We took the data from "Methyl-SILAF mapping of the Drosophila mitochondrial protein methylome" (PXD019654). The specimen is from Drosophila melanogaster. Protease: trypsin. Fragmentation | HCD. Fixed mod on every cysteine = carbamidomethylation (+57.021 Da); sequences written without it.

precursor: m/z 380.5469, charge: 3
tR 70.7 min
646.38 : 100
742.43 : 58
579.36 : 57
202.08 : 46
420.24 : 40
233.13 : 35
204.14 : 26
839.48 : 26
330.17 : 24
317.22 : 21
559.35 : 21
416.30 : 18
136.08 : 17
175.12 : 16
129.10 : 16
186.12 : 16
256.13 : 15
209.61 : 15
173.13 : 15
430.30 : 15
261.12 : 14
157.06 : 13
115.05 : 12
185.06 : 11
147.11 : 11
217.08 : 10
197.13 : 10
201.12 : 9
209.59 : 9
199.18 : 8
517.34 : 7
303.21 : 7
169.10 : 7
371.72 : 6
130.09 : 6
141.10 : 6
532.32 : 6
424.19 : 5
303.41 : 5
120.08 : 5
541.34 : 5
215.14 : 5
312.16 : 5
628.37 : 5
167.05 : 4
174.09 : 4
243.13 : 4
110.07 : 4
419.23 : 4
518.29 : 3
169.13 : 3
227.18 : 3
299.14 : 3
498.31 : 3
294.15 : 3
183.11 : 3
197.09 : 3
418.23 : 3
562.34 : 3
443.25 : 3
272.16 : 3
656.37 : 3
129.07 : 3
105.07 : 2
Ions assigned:
mz,ion
742.43,y5
579.36,y4
202.08,b2
420.24,y6^2
839.48,y6
416.30,y3
136.08,imm(Y)
175.12,y1
185.06,b2-NH3
303.21,y2
371.72,y5^2
424.19,int(PYY)
174.09,a2
518.29,y8-NH3^2
562.34,y4-NH3
Matches:
1. SNVPYYLKR [very strong]
Formula: C53H82N14O14; Calculated monoisotopic mass: 1138.6135 Da; Intensity explained: 38%; Bond coverage: 7 of 8; Organism: Drosophila melanogaster; Precursor neutral mass: 1138.619 Da; Specificity: one end was not made by the enzyme